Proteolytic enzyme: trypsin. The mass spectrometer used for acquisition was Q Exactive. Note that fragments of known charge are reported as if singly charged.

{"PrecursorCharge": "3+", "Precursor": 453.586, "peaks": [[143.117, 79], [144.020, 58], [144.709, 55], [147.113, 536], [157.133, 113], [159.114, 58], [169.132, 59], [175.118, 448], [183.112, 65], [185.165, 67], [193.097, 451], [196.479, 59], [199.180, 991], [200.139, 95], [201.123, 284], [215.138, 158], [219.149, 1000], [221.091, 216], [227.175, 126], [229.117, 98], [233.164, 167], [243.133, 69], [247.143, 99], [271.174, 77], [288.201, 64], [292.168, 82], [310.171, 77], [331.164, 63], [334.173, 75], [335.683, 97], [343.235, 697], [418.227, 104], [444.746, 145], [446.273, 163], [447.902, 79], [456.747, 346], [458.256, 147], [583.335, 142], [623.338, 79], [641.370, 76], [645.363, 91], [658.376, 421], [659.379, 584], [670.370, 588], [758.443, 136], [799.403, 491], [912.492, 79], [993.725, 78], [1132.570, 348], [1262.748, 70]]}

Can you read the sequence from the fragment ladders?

Precursor record: m/z 453.586 | charge 3+ | neutral mass 1357.736 Da.

y ions: C-terminus first, starting mass water plus a proton (19.018):
y1 175.118: +156.100 = R
y2 288.201: +113.083 = L/I
y4 446.273: +158.072 = a gap (could be A + S, or G + T, in either order)
y5 583.335: +137.062 = H
y6 670.370: +87.035 = S
y7 799.403: +129.033 = E
y8 912.492: +113.089 = L/I
y10 1132.570: +220.078 = a gap (could be G + Y, in either order)
From: last y ion; to: whole peptide (MH+); difference: 226.17 = maybe L/I + L/I

From these steps alone: {226.17}{220.078}LESH{158.072}LR. L is written for L/I.

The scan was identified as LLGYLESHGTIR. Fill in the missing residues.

Gap 226.17 -> LL (226.168)
Gap 220.078 -> GY (220.085)
Gap 158.072 -> GT (158.069)
Whole peptide: calculated 1357.735 Da, measured 1357.736.

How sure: 0.99
Interpreted peaks: y1 (175.118) | y2 (288.201) | y4 (446.273) | y5 (583.335) | y5^2+ (292.168) | y6 (670.370) | y6^2+ (335.683) | y7 (799.403) | y8 (912.492) | y8^2+ (456.747) | y10 (1132.570) | y11^2+ (623.338) | b2 (227.175) | y2-NH3 (271.174) | a2 (199.180) | prec-NH3^3+ (447.902) | int LGY (334.173)